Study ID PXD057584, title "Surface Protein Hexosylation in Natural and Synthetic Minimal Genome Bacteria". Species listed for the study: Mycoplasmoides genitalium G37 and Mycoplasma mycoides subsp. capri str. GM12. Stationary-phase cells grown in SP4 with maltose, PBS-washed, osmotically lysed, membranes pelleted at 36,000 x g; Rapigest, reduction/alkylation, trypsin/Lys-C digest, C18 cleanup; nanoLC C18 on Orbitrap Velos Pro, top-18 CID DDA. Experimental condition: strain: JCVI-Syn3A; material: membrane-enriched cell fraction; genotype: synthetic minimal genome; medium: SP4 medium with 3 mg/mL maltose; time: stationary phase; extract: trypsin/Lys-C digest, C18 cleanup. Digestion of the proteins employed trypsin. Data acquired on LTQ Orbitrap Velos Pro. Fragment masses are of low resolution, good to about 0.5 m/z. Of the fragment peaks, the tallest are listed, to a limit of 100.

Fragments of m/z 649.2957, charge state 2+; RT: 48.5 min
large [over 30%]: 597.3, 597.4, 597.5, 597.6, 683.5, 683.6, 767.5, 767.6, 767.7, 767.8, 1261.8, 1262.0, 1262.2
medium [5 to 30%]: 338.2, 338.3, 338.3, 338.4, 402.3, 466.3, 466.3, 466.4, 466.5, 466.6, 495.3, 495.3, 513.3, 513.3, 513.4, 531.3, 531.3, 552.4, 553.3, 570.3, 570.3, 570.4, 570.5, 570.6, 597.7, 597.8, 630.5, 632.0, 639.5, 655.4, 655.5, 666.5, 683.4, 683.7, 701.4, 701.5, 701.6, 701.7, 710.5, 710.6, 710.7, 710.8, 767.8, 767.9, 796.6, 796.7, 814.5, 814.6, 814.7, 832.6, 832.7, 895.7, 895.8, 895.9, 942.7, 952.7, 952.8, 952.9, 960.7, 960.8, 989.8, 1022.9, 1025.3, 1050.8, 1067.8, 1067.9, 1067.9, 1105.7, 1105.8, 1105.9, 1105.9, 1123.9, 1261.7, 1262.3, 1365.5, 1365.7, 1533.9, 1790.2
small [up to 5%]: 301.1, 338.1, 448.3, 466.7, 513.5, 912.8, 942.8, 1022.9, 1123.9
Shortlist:
1. ETDGQGIMQYR, highly likely
Mods: none; Elemental formula: C53H84N16O20S; Mass error: -0.0 ppm; Share of listed intensity explained: 26%; Bonds covered: 9 of 10; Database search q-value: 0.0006; Residues whose order the peaks leave open: E1-T2
Ions assigned: 597.5 (y4); 767.7 (y6); 683.6 (b7-H2O); 466.4 (y3); 570.3 (b6-H2O); 338.3 (y2); 513.3 (b5-H2O); 701.6 (b7); 710.7 (y5); 960.8 (b9); 814.6 (b8-H2O); 952.7 (y8); 895.9 (y7); 832.6 (b8); 1123.9 (b10); 531.3 (b5); 942.7 (b9-H2O); 1067.9 (y9); 1105.8 (b10-H2O)